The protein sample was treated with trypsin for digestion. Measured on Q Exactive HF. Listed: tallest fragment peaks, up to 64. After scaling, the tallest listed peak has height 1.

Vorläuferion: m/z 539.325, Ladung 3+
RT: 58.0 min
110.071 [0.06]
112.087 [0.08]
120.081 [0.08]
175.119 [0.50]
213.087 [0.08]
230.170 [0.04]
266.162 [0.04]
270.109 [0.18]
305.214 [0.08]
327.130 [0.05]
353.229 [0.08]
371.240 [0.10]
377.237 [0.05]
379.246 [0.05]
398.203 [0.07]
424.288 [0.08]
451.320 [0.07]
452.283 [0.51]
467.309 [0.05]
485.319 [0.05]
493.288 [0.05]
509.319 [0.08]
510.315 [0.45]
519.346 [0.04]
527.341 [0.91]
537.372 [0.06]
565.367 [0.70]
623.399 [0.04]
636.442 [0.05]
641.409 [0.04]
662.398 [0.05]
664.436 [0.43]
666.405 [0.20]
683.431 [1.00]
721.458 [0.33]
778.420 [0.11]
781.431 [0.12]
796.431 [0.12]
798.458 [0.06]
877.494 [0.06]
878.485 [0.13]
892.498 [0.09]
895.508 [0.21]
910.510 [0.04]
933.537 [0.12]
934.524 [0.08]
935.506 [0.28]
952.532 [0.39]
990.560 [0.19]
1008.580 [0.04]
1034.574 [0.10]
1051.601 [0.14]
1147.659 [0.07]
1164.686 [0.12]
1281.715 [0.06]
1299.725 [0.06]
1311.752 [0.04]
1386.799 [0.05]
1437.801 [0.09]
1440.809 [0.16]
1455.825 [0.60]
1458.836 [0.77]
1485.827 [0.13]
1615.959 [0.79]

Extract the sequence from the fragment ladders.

Neutral mass 1614.953 Da (precursor m/z 539.325, 3+).

y series, read from the C-terminus, starting from water plus a proton (19.018):
y1 175.119: +156.101 = R
y ion 527.341: +352.222 = a gap that this step does not resolve
y ion 683.431: +156.090 = a gap that could be R, or G + V
y ion 798.458: +115.027 = D
y ion 895.508: +97.050 = P
y ion 952.532: +57.024 = G
y ion 1051.601: +99.069 = V
y ion 1164.686: +113.085 = L/I
Gap from the last y ion to MH+: 451.27 = F with the terminal +304.21

b series, read from the N-terminus, beginning at a proton (1.007):
b1 452.283: +451.276 = F with the terminal +304.21
b2 565.367: +113.084 = L/I
b3 664.436: +99.069 = V
b4 721.458: +57.022 = G
b6 933.537: +212.079 = a gap that could be D + P
b7 990.560: +57.023 = G

Given the precursor mass, the b ion at 990.560 and the y ion at 527.341 break bonds that are 99.07 apart: V

These steps get as far as [+304.2071]-FLVGPDGV[gap 352.222]R, leaving the gaps open. Read L as L or I.

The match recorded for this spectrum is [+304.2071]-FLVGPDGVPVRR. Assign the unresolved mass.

PVR weighs 352.222, for the gap of 352.222.
The peptide's calculated mass is 1614.953 Da.

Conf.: very high
Assignments:
y1: 175.119
y4: 527.341
y6: 683.431
y7: 798.458
y8: 895.508
y9: 952.532
y10: 1051.601
y11: 1164.686
b1: 452.283
b2: 565.367
b3: 664.436
b4: 721.458
b6: 933.537
b7: 990.560
y4-NH3: 510.315
y6-NH3: 666.405
y7-NH3: 781.431
y8-H2O: 877.494
y8-NH3: 878.485
y9-H2O: 934.524
y9-NH3: 935.506
y10-NH3: 1034.574
y11-NH3: 1147.659
a1: 424.288
a2: 537.372
a3: 636.442
precursor: 1615.959
internal PD: 213.087
internal GPD: 270.109
internal GPDG: 327.130
internal PVR: 353.229
R-NH3 immonium: 112.087
F immonium: 120.081
intact tag: 305.214